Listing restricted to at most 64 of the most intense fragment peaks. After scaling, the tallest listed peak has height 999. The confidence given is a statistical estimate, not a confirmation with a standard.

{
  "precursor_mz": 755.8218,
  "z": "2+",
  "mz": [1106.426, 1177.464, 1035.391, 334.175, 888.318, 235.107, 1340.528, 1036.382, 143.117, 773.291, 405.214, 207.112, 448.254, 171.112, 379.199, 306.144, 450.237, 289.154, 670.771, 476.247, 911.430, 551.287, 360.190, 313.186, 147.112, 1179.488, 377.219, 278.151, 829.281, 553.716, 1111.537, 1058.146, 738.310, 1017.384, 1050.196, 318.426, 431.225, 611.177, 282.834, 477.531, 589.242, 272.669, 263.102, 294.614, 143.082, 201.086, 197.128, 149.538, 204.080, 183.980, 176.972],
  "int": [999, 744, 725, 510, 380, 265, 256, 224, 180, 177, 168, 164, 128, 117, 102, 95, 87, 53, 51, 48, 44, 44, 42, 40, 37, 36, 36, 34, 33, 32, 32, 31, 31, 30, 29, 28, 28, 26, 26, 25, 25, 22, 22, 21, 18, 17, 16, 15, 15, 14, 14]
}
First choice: GLYAAFDC(+119.00)TATMK
Certainty: 0.90
Precursor error: -0.8 ppm
Share of listed intensity explained: 86%
From protein: Pyruvate carboxylase, mitochondrial (PC, P11498)
Position in protein: 843-855
Observed mass: 1509.629 Da
Peak annotations: 143.082: AA internal; 143.117: a2; 147.112: y1; 171.112: b2; 207.112: YA-CO internal; 235.107: YA internal; 263.102: FD internal; 278.151: y2; 306.144: YAA internal; 334.175: b3; 377.219: a4; 379.199: y3; 405.214: b4; 448.254: a5; 450.237: y4; 476.247: b5; 551.287: y5; 553.716: y9(2+); 589.242: y10(2+); 670.771: y11(2+); 773.291: y6; 888.318: y7; 1017.384: y8-H2O; 1035.391: y8; 1106.426: y9; 1177.464: y10; 1340.528: y11

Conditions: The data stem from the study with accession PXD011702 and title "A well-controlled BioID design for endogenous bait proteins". Sample: Homo sapiens. Protease used: trypsin. Spectra were acquired on Q Exactive. Peaks come from MaxQuant's processed lists, in which most multiply charged fragments are given as 1+.